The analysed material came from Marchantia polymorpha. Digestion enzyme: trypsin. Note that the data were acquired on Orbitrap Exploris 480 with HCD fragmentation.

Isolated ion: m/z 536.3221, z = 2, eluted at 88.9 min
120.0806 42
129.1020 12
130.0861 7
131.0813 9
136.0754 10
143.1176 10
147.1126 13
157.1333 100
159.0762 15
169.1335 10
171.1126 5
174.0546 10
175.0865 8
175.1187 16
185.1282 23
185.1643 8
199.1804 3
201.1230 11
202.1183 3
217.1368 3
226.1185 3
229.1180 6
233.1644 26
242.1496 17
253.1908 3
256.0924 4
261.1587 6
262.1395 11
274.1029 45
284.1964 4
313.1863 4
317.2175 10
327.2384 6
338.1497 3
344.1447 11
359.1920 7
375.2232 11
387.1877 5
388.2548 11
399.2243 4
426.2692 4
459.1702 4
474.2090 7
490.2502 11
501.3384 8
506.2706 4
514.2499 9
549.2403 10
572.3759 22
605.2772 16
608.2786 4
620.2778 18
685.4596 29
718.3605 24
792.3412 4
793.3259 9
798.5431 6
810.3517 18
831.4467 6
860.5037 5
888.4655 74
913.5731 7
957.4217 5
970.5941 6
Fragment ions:
147.1126 → y1
317.2175 → y3
388.2548 → y4
501.3384 → y5
572.3759 → y6
685.4596 → y7
798.5431 → y8
913.5731 → y9
970.5941 → y10
159.0762 → b2
274.1029 → b3
387.1877 → b4
129.1020 → y1-H2O
130.0861 → y1-NH3
256.0924 → b3-H2O
131.0813 → a2
359.1920 → a4
242.1496 → int(LAG)
313.1863 → int(ALAG)
399.2243 → int(GDII)
Matches:
- TGDIIALAGLK - 0.99
PTMs: none; Molecular formula: C48H86N12O15; Precursor error: -3.6 ppm; Intensity explained: 29%; Protein match: Elongation factor G, chloroplastic (AXG93_4577s1040, A0A176W5Y1); Measured neutral mass: 1070.630 Da